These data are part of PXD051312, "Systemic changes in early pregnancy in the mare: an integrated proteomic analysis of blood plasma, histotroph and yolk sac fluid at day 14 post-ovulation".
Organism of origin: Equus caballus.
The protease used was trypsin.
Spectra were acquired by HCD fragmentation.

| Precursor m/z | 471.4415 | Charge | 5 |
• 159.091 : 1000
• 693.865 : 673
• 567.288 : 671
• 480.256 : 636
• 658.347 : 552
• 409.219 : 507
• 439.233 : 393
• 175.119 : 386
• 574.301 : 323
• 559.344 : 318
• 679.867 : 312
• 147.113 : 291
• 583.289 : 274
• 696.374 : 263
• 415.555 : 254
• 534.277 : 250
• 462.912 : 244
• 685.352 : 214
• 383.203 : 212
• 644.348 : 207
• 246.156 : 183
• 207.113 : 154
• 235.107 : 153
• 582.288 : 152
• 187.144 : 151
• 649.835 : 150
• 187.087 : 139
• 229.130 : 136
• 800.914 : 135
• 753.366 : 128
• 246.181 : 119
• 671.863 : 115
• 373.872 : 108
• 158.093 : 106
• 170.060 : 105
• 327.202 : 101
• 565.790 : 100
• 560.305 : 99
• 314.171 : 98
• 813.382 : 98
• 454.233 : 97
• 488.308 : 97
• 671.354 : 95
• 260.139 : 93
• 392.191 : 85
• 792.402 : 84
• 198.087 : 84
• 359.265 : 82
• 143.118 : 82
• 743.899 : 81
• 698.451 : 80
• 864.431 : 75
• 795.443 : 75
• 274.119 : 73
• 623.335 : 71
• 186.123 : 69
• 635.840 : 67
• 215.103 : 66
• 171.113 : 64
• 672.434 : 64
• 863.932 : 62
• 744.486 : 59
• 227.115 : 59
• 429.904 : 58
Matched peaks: 175.119 y1, 246.156 y2, 409.219 y3, 480.256 y4, 567.288 y5, 753.366 y6, 327.202 b5++, 574.301 b9++, 383.203 b9+++, 415.555 b10+++, 658.347 b11++, 439.233 b11+++, 693.865 b12++, 462.912 b12+++, 800.914 b14++, 534.277 b14+++, 158.093 y1-NH3, 229.130 y2-NH3, 392.191 y3-NH3, 227.115 b2-NH3, 565.790 b9-NH3++, 649.835 b11-NH3++, 685.352 b12-NH3++, 792.402 b14-NH3++, 143.118 internal AV-CO, 171.113 internal AV, 207.113 internal AY-CO, 215.103 internal VD, 235.107 internal AY, 274.119 internal WS, 159.091 immonium W
Candidates:
#1 SRPRRETTYPAAVDWSAYAR | near certain
Modified residues: none; Elemental formula: C103H157N33O31; Calculated monoisotopic mass: 2352.1723 Da; Share of listed intensity explained: 66%; Bonds covered: 11 of 19; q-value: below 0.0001; Protein: CN hydrolase domain-containing protein (A0A9L0RVT4); Precursor neutral mass: 2352.171 Da